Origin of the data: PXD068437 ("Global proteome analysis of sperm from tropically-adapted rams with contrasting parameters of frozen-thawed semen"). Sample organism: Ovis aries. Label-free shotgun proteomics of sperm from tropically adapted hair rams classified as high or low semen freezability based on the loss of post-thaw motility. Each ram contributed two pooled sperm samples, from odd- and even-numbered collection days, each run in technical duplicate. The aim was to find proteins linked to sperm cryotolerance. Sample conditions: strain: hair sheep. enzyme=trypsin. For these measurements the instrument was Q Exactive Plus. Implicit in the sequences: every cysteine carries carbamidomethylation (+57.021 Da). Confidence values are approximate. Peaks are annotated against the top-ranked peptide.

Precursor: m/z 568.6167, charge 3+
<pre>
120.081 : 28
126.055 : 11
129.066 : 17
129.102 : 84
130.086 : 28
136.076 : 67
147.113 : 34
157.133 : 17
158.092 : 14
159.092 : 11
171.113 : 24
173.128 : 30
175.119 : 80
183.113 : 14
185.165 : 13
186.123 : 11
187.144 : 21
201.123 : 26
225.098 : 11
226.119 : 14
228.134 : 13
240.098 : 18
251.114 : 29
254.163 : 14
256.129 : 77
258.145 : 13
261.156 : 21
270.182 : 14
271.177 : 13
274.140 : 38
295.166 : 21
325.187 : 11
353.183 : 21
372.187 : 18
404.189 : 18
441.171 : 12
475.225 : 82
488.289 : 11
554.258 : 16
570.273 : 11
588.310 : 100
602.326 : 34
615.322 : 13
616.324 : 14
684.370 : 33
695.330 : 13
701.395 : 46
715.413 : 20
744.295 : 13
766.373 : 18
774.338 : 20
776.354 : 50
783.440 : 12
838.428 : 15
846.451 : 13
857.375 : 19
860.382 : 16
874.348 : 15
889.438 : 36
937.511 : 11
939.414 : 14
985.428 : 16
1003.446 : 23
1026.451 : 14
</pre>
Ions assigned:
175.12	y1
404.19	y3
475.23	y4
588.31	y5
701.40	y6
201.12	b2
554.26	b5
774.34	b7
1003.45	b9
158.09	y1-17
684.37	y6-17
183.11	b2-18
857.38	b8-18
985.43	b9-18
173.13	a2
441.17	internal-SSHE
136.08	imm Y
Shortlist:
* ISSHEGYTQIIANDR	secure, 99%
Mods: none; Formula: C72H114N22O26; Theoretical neutral mass: 1702.8275 Da; Share of listed intensity explained: 38%; Precursor neutral mass: 1702.828 Da; Order not fixed by the main ion series: I1-S2, S3-E5, G6-Y7, T8-Q9, N13-D14